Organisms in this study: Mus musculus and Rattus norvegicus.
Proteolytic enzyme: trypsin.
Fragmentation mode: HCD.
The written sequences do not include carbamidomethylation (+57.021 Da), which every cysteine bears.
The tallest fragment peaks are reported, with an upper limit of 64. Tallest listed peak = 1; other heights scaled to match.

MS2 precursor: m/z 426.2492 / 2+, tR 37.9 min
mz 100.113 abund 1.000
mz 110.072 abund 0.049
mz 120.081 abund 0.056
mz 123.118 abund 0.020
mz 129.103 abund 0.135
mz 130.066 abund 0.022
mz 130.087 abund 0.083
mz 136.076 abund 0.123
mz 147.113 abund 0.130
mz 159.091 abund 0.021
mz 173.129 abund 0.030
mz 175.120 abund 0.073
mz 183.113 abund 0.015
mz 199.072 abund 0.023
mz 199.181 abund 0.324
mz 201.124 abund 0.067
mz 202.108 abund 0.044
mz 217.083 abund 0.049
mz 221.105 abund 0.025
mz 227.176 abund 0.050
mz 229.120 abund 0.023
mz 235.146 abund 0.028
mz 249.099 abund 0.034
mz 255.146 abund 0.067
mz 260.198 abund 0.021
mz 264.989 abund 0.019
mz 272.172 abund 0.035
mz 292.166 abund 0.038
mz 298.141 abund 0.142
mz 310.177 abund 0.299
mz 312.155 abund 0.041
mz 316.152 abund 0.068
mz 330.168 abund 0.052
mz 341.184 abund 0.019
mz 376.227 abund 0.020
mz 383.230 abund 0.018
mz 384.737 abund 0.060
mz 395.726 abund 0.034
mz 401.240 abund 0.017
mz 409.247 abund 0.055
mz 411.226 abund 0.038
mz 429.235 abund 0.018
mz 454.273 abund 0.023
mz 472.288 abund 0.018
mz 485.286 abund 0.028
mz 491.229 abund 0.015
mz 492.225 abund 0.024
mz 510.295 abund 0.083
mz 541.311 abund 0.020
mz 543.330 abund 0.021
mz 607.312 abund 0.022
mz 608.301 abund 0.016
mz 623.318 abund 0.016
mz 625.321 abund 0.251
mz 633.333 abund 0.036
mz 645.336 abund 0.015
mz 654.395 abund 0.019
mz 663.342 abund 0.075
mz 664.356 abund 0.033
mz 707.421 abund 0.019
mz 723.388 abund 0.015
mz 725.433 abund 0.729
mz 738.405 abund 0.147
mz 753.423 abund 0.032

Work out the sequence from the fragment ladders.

The neutral mass is 850.484 Da for the 2+ precursor at m/z 426.2492.

Here is the y series, read from the C-terminus and starting from water plus a proton (19.018):
y1 147.113: +128.095 = K
y2 310.177: +163.064 = Y
y3 409.247: +99.070 = V
y4 510.295: +101.048 = T
y5 625.321: +115.026 = D
y6 738.405: +113.084 = L/I
Whole peptide (MH+) minus the last y ion: 113.09 = L/I

The peptide that matches is LLDTVYK, with a calculated mass of 850.480 Da. The mass differences alone cannot distinguish L from I.

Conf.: 99%
Interpreted peaks: a2 = 199.181, y2 = 310.177, y5 = 625.321, y6 = 738.405, int. DTV-H2O = 298.141, y1-H2O = 129.103, y1 = 147.113, immonium Y = 136.076, y4 = 510.295, y1-NH3 = 130.087, int. DTV = 316.152, y3 = 409.247, int. LDT = 330.168, b2 = 227.176, int. LDT-H2O = 312.155, y2-H2O = 292.166, y5-H2O = 607.312, int. LDTV = 429.235, y5-NH3 = 608.301